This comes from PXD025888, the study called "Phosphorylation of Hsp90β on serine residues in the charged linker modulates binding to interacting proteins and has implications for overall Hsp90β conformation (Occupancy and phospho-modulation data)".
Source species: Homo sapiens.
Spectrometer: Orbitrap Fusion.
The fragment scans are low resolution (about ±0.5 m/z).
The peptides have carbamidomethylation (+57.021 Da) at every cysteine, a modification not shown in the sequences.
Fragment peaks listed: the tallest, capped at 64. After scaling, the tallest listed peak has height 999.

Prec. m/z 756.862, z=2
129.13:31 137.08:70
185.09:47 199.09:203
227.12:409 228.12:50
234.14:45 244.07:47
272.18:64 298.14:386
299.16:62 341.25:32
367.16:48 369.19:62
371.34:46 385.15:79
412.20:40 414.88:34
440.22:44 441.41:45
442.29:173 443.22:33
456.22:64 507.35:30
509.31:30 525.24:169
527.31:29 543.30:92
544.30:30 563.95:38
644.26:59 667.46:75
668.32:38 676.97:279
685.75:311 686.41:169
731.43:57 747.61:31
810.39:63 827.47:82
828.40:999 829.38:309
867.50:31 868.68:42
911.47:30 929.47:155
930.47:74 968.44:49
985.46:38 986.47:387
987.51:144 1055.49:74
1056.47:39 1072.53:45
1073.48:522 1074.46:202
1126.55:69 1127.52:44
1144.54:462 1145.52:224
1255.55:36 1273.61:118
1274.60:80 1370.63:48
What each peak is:
185.09: y1 +R(+10.01)
272.18: y2 +S
371.34: y3 +V
442.29: y4 +A
644.26: y6 +SD
731.43: y7 +S
828.40: y8 +P
414.88: y8++
929.47: y9 +T
986.47: y10 +G
1073.48: y11 +S
1144.54: y12 +A
1273.61: y13 +E
1370.63: y14 +P
685.75: y14++
369.19: b4
440.22: b5 +A
527.31: b6 +S
810.39: y8-H2O
911.47: y9-H2O
968.44: y10-H2O
1055.49: y11-H2O
1126.55: y12-H2O
1255.55: y13-H2O
676.97: y14-H2O++
509.31: b6-H2O
341.25: a4
412.20: a5
443.22: y4 M+1
829.38: y8 M+1
930.47: y9 M+1
987.51: y10 M+1
1074.46: y11 M+1
1145.52: y12 M+1
1274.60: y13 M+1
Best hit: AAPEASGTPSSDAVSR(+10.01)
Match probability: 99%
Modifications: a heavy SILAC label on R16
Chemical formula: C54[13C]6H99N15[15N]4O26
Matched intensity: 68%
Bond coverage: 13 of 15
From protein: Coronin-1A (CORO1A, P31146)
Residues: 417-432
Protein's organism: Homo sapiens
Observed mass: 1511.709 Da
Residues the ladder does not order: S11-D12